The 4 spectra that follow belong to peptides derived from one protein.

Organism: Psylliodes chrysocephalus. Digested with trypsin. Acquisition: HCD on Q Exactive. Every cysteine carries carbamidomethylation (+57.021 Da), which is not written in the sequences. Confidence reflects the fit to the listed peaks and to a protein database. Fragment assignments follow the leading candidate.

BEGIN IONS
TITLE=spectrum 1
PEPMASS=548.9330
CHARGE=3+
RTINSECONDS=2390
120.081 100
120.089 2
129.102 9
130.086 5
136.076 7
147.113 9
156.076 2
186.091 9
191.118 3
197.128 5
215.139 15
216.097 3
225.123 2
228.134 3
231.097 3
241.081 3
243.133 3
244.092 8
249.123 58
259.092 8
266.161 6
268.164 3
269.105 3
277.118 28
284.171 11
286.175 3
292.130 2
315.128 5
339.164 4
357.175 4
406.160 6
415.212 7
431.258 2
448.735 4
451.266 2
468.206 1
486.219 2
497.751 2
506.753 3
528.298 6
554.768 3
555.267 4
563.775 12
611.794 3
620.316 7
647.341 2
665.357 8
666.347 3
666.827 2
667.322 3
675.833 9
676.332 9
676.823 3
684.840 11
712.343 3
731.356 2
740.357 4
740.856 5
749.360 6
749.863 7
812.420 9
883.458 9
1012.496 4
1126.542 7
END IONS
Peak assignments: 120.081 -> F immonium, 249.123 -> a2, 277.118 -> b2, 215.139 -> internal EI-CO, 563.775 -> y9(2+), 684.840 -> y11(2+), 284.171 -> y2, 129.102 -> y1-H2O, 883.458 -> y7, 147.113 -> y1, 812.420 -> y6, 676.332 -> y11-NH3(2+), 675.833 -> y11-H2O(2+), 665.357 -> y5, 259.092 -> internal EE, 244.092 -> internal NE, 415.212 -> y3, 620.316 -> y10(2+), 1126.542 -> y9, 749.863 -> y12(2+) iso1, 749.360 -> y12(2+), 406.160 -> b3, 528.298 -> y4, 266.161 -> y2-H2O, 740.856 -> y12-H2O(2+) iso1, 130.086 -> y1-NH3, 315.128 -> internal NEA, 740.357 -> y12-H2O(2+), 339.164 -> internal EIN-H2O, 357.175 -> internal EIN, 555.267 -> y9-NH3(2+), 1012.496 -> y8, 228.134 -> internal IN, 241.081 -> internal EE-H2O, 216.097 -> internal NE-CO, 243.133 -> internal EI, 506.753 -> y8(2+), 269.105 -> internal MH, 231.097 -> internal EE-CO, 554.768 -> y9-H2O(2+), 225.123 -> internal EI-H2O, 486.219 -> internal EEIN, 497.751 -> y8-H2O(2+)
Leading candidate: FEEINEAFHLMHK (secure, 99%)

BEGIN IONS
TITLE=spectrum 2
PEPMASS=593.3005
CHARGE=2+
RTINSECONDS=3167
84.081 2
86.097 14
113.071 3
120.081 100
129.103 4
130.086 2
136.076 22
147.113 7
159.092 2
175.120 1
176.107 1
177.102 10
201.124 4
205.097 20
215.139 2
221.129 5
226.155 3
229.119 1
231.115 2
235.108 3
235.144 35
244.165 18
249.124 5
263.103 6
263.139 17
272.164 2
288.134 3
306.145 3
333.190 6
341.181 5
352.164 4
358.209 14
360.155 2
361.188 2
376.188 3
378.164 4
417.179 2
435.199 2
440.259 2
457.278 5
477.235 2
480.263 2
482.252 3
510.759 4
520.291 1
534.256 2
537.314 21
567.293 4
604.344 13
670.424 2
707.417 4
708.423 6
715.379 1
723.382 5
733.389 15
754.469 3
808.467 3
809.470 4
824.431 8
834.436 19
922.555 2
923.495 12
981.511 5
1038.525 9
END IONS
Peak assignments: 120.081 -> F immonium, 205.097 -> b2, 834.436 -> y7, 244.165 -> y2, 733.389 -> y6, 358.209 -> y3, 604.344 -> y5, 177.102 -> a2, 1038.525 -> y9, 147.113 -> y1, 981.511 -> y8, 341.181 -> y3-NH3, 457.278 -> y4, 221.129 -> internal FT-CO, 249.124 -> internal FT, 129.103 -> y1-H2O, 378.164 -> internal FTE, 510.759 -> y9-H2O(2+), 352.164 -> b3, 226.155 -> y2-H2O, 482.252 -> y8-H2O(2+), 306.145 -> internal GFT, 288.134 -> internal GFT-H2O, 435.199 -> b4-H2O, 361.188 -> internal FVN, 84.081 -> K-NH3 immonium, 130.086 -> y1-NH3, 231.115 -> internal FT-H2O, 360.155 -> internal FTE-H2O, 715.379 -> y6-H2O
Leading candidate: FGFTEFVNPK (secure, 99%)
Apparently also in the isolation window: FDLTGIPPAPR (2+, m/z 592.33): 175.120 -> y1, 263.103 -> b2, 376.188 -> b3, 440.259 -> y4, 477.235 -> b4, 534.256 -> b5, 537.314 -> y5, 707.417 -> y7, 808.467 -> y8

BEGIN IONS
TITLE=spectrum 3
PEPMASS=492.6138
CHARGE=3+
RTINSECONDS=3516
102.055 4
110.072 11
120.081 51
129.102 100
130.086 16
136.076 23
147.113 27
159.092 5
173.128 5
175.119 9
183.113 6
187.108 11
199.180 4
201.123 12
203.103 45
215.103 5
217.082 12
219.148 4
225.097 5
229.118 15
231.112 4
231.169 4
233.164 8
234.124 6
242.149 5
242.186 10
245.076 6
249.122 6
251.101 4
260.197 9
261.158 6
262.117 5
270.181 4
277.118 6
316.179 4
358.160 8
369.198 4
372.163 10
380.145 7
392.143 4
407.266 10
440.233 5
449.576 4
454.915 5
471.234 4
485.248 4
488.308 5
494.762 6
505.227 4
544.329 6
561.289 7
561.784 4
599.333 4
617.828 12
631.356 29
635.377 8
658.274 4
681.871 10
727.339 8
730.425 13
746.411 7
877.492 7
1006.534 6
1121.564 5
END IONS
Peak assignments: 129.102 -> y1-H2O, 120.081 -> F immonium, 631.356 -> y5, 147.113 -> y1, 130.086 -> y1-NH3, 730.425 -> y6, 617.828 -> y10(2+), 110.072 -> H immonium, 407.266 -> y3, 242.186 -> b2, 681.871 -> y11(2+), 372.163 -> internal SHF, 260.197 -> y2, 358.160 -> internal LDE, 746.411 -> b6, 877.492 -> y7, 561.289 -> y9(2+), 494.762 -> y8-H2O(2+), 1006.534 -> y8, 544.329 -> y4, 1121.564 -> y9, 316.179 -> y5(2+), 599.333 -> b5, 102.055 -> E immonium, 392.143 -> internal DEF, 471.234 -> internal FVSH, 505.227 -> internal LDEF, 485.248 -> internal SHFL
Leading candidate: LKLDEFVSHFLK (secure, 99%)

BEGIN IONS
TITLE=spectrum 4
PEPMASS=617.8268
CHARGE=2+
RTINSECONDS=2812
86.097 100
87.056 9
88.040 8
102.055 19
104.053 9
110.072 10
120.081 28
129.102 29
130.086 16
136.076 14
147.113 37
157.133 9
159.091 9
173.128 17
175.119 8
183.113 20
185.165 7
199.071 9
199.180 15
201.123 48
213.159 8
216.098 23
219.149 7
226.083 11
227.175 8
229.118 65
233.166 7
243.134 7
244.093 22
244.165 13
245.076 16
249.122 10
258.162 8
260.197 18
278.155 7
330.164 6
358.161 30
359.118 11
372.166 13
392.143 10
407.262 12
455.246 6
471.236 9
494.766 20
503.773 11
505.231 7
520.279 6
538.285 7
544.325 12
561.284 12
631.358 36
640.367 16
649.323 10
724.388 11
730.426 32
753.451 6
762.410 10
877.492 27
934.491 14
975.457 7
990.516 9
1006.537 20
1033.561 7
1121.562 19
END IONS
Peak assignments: 86.097 -> L/I immonium, 229.118 -> b2, 201.123 -> a2, 147.113 -> y1, 631.358 -> y5, 730.426 -> y6, 358.161 -> b3, 129.102 -> y1-H2O, 120.081 -> F immonium, 877.492 -> y7, 494.766 -> y8-H2O(2+), 1006.537 -> y8, 102.055 -> E immonium, 1121.562 -> y9, 260.197 -> y2, 130.086 -> y1-NH3, 245.076 -> internal DE, 372.166 -> internal SHF, 561.284 -> y9(2+), 407.262 -> y3, 544.325 -> y4, 503.773 -> y8(2+), 392.143 -> internal DEF, 110.072 -> H immonium, 471.236 -> internal FVSH, 88.040 -> D immonium, 975.457 -> b8, 505.231 -> b4, 330.164 -> a3
Leading candidate: LDEFVSHFLK (secure, 99%)

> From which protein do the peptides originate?
S-(hydroxymethyl)glutathione dehydrogenase (PSYICH_LOCUS11903, A0A9P0CZV4).

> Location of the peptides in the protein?
FGFTEFVNPK (237-246), LKLDEFVSHFLK (342-353), LDEFVSHFLK (344-353), FEEINEAFHLMHK (354-366).

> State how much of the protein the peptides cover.
Sequence coverage is 9% (35 of 383 residues).